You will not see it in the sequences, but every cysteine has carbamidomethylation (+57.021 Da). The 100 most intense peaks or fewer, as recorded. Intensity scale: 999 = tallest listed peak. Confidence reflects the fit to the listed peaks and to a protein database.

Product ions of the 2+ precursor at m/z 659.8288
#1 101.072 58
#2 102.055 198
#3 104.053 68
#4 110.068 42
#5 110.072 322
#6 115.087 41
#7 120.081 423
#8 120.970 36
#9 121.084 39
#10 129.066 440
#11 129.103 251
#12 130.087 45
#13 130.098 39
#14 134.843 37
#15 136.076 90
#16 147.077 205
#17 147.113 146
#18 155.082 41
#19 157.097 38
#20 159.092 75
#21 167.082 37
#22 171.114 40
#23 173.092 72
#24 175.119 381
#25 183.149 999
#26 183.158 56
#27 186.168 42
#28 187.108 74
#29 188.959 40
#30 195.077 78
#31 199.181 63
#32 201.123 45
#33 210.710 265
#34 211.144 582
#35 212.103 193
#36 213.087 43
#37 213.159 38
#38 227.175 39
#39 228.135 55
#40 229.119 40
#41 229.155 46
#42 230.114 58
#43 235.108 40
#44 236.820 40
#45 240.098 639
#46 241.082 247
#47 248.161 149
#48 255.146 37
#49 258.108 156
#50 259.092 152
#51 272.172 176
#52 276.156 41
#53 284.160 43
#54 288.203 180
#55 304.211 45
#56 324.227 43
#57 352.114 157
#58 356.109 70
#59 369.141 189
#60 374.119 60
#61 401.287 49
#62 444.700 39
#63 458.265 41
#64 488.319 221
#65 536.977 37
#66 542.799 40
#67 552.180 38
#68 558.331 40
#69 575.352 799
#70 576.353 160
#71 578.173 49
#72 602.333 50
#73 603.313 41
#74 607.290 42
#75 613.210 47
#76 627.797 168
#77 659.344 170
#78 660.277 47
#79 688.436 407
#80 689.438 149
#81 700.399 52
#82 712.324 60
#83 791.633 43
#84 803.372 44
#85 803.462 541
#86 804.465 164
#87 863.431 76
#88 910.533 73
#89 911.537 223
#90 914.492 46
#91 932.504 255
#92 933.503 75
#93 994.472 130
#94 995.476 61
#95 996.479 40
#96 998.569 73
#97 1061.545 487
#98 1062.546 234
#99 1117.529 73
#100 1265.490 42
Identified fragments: y_1+ +R = 175.119, y_2+ +I = 288.203, y_3+ +L = 401.287, y_4+ +S = 488.319, y_5+ +S = 575.352, y_6+ +I = 688.436, y_7+ +D = 803.462, y_8+ +E = 932.504, y_9+ +E = 1061.545, b_2+ +EQ = 258.108, y_8-H2O+ = 914.492, b_2-H2O+ = 240.098, b_2-NH3+ = 241.082, b_3-H2O+ = 369.141, b_5-H2O+ = 613.210, a_1+ = 102.055, a_2+ = 230.114, int. EED-H2O = 356.109, int. EED = 374.119, imm(Q) = 101.072, y_5+ M+1 = 576.353, y_6+ M+1 = 689.438, y_7+ M+1 = 804.465, y_8+ M+1 = 933.503, y_9+ M+1 = 1062.546
Candidates, best first:
- EQEEDISSLIR (very high, 99%)
Formula: C54H91N15O23; Precursor mass error: +1.4 ppm; Protein: DNA-dependent protein kinase catalytic subunit (PRKDC, P78527); Protein positions: 3222-3232; Organism: Homo sapiens; Stretches of unproven order: E1-Q2

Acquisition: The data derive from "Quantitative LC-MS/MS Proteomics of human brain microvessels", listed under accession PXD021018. The sample is from Homo sapiens. Label-free quantitative proteomics of microvessels isolated from human brain samples to measure drug-metabolizing enzymes, transporters and other proteins for use in physiologically based pharmacokinetic models. The samples are individual donor brains. The sample: material: brain microvessels; extract: tryptic peptides (FASP). Proteolysis: trypsin. Instrument used: Q Exactive HF. Fragmentation used: HCD.